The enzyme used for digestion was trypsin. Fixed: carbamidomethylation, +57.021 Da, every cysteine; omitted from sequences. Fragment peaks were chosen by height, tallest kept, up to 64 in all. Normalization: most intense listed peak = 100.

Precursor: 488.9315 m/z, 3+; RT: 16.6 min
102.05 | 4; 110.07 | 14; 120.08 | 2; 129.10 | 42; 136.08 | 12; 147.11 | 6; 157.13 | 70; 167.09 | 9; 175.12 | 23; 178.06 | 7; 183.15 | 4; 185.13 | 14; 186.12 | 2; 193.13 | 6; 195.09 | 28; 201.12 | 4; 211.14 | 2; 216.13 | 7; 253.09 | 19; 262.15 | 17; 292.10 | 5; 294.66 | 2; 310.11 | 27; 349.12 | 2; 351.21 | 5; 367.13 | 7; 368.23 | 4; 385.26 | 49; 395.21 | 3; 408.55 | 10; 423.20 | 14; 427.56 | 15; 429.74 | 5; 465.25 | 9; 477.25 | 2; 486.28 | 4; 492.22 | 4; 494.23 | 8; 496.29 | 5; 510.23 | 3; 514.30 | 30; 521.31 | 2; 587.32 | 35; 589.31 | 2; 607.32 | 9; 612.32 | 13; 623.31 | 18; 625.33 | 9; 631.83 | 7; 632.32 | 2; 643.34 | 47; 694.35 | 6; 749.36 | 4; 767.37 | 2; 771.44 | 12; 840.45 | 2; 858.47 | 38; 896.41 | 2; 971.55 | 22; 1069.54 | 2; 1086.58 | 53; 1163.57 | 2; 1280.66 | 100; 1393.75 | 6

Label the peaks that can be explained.
y1 +R (175.12), y3 +PI (385.26), y3++ (193.13), y4 +E (514.30), y5 +E (643.34), y6 +K (771.44), y7 +S (858.47), y7++ (429.74), y8 +I (971.55), y8++ (486.28), y9 +D (1086.58), y10++ +H (612.32), y10+++ (408.55), y11 +G (1280.66), y11+++ (427.56), y12+++ +L (465.25), b2 +AL (185.13), b5 +GHD (494.23), b6 +I (607.32), b7 +S (694.35), y3-NH3 (368.23), y4-H2O (496.29), y5-H2O (625.33), y7-H2O (840.45), y9-NH3 (1069.54), y11-H2O++ (631.83), y11-NH3++ (632.32), a2 (157.13), internal GH-CO (167.09), internal PI-CO (183.15), internal GH (195.09), internal IS (201.12), internal PI (211.14), internal SK (216.13), internal HD (253.09), internal GHD (310.11), internal LGHD (423.20), E immonium (102.05), H immonium (110.07)

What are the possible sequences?
ALGHDISKEEPIR
Confidence in the match: firm